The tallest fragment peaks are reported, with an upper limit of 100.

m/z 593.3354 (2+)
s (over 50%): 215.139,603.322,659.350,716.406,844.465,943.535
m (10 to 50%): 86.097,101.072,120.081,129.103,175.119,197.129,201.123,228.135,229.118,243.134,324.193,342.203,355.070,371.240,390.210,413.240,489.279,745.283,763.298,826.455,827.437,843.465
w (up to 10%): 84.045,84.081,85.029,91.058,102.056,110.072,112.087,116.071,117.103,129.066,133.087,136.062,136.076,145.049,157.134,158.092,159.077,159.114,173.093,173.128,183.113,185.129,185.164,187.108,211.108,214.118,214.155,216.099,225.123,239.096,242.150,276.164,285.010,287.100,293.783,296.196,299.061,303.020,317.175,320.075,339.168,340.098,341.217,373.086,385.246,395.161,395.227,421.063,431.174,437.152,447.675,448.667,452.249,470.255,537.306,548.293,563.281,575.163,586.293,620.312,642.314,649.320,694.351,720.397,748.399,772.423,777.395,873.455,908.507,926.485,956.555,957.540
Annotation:
84.05: imm. E-H2O
86.10: imm. L/I
101.07: imm. Q
102.06: a1
112.09: imm. R-NH3
158.09: y1-NH3
159.08: int GT
175.12: y1
214.12: int NV
214.16: int QL-CO
215.14: a2
216.10: int GGT
225.12: b2-H2O
228.14: int VQ
242.15: int QL
243.13: b2
276.16: y2
324.19: b3-H2O
341.22: int IVQ
342.20: b3
390.21: y4
452.25: b4-H2O
489.28: y5
586.29: y6-NH3
603.32: y6
716.41: y7
826.46: y8-H2O
827.44: y8-NH3
844.47: y8
943.54: y9
Rank 1: EIVQLNVGGTR - confident, 99%
Mods: none | Formula: C50H88N16O17 | Monoisotopic mass: 1184.6513 Da | Protein: BTB/POZ domain-containing protein KCTD3 (KCTD3, Q9Y597) | Position in protein: 18-28 | Observed mass: 1184.656 Da | Order not shown by the fragments: E1-I2

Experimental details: The sample material stems from Homo sapiens. Sample conditions: extract: MHC class I immunoprecipitated peptides. The spectra come from peptides that were not subjected to protease digestion. Which instrument? orbitrap.